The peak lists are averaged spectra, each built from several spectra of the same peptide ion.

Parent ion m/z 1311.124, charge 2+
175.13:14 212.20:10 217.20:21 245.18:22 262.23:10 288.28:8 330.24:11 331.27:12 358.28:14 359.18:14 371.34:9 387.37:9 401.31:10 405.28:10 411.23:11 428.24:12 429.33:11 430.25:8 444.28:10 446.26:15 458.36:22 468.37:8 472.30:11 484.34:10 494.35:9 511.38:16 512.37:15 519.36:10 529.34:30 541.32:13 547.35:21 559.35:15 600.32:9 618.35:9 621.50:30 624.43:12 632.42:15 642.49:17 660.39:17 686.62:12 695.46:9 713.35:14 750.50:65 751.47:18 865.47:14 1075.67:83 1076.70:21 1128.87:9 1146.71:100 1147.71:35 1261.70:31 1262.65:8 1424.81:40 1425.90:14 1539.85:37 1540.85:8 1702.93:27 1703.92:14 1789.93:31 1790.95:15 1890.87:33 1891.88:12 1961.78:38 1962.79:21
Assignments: 175.13 y1; 288.28 y2; 401.31 y3; 458.36 y4; 621.50 y5; 750.50 y6; 865.47 y7; 1075.67 y9; 1146.71 y10; 1261.70 y11; 1424.81 y12; 1539.85 y13; 1702.93 y14; 1789.93 y15; 1890.87 y16; 547.35 b6; 660.39 b7; 529.34 b6-H2O; 642.49 b7-H2O; 713.35 b8-H2O; 519.36 a6; 632.42 a7; 751.47 y6 isotope; 1076.70 y9 isotope; 1147.71 y10 isotope; 1262.65 y11 isotope; 1425.90 y12 isotope; 1540.85 y13 isotope; 1703.92 y14 isotope; 1790.95 y15 isotope; 1891.88 y16 isotope
First choice: TSGGPFIATSYDYDAPIDEYGLLR
Match confidence: 0.99
Formula: C119H173N27O40
Calculated monoisotopic mass: 2620.2333 Da

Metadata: Material from Zea mays was analysed. Tandem mass spectra were obtained by HCD. Fragment m/z values are accurate only to about 0.5.